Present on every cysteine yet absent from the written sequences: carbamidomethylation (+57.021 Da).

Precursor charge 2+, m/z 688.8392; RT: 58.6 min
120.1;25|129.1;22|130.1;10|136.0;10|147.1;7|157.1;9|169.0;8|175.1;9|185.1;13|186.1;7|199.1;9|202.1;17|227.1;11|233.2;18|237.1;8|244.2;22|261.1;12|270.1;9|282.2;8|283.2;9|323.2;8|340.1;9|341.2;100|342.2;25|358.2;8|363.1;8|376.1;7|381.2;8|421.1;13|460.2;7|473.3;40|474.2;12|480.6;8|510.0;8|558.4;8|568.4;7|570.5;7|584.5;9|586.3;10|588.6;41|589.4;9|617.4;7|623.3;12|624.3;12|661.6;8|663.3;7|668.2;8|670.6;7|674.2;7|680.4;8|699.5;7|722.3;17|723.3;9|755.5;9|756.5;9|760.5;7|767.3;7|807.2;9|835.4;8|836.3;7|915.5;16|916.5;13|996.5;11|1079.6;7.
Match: SNPYCMAVIPPK 0.99
Elemental formula: C61H97N15O17S2
Monoisotopic mass: 1375.6628 Da
Error: +0.7 ppm
Backbone bonds with an ion: 7 of 11
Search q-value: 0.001
Protein match: Peptide methionine sulfoxide reductase MsrA (msrA, A0ABU5LT10)
Location: 151-162
Precursor neutral mass: 1375.664 Da
Stretches of unproven order: S1-N2, P3-Y4, A7-I9
Annotation:
120.1;25 unassigned|129.1;22 y1-H2O|130.1;10 unassigned|136.0;10 imm(Y)|147.1;7 y1|157.1;9 unassigned|169.0;8 unassigned|175.1;9 unassigned|185.1;13 b2-NH3|186.1;7 unassigned|199.1;9 unassigned|202.1;17 b2|227.1;11 y2-NH3|233.2;18 unassigned|237.1;8 unassigned|244.2;22 y2|261.1;12 unassigned|270.1;9 unassigned|282.2;8 unassigned|283.2;9 unassigned|323.2;8 y3-H2O|340.1;9 unassigned|341.2;100 y3|342.2;25 unassigned|358.2;8 unassigned|363.1;8 unassigned|376.1;7 unassigned|381.2;8 unassigned|421.1;13 unassigned|460.2;7 unassigned|473.3;40 unassigned|474.2;12 unassigned|480.6;8 unassigned|510.0;8 unassigned|558.4;8 unassigned|568.4;7 unassigned|570.5;7 unassigned|584.5;9 unassigned|586.3;10 unassigned|588.6;41 y10++|589.4;9 unassigned|617.4;7 unassigned|623.3;12 unassigned|624.3;12 y6|661.6;8 unassigned|663.3;7 unassigned|668.2;8 unassigned|670.6;7 unassigned|674.2;7 unassigned|680.4;8 unassigned|699.5;7 unassigned|722.3;17 unassigned|723.3;9 unassigned|755.5;9 y7|756.5;9 unassigned|760.5;7 unassigned|767.3;7 unassigned|807.2;9 b7-NH3|835.4;8 unassigned|836.3;7 unassigned|915.5;16 y8|916.5;13 unassigned|996.5;11 unassigned|1079.6;7 unassigned.

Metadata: Organisms in this study: Rhizobium sp. Leaf68 and Sphingomonas sp. Leaf257. Two leaf commensal bacteria, Sphingomonas Leaf257 and Rhizobium Leaf68, were recovered from Arabidopsis phyllosphere after mono- or co-colonization and their proteomes compared. Growth on agar served as a reference to in planta conditions. The aim was to test whether co-occurrence shifts proteome allocation. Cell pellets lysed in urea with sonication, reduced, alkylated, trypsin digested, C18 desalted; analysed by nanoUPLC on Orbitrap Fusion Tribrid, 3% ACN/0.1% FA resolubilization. Proteolytic enzyme: trypsin. Recorded with HCD fragmentation (instrument: Orbitrap Fusion). Fragment tolerance: 0.5 m/z.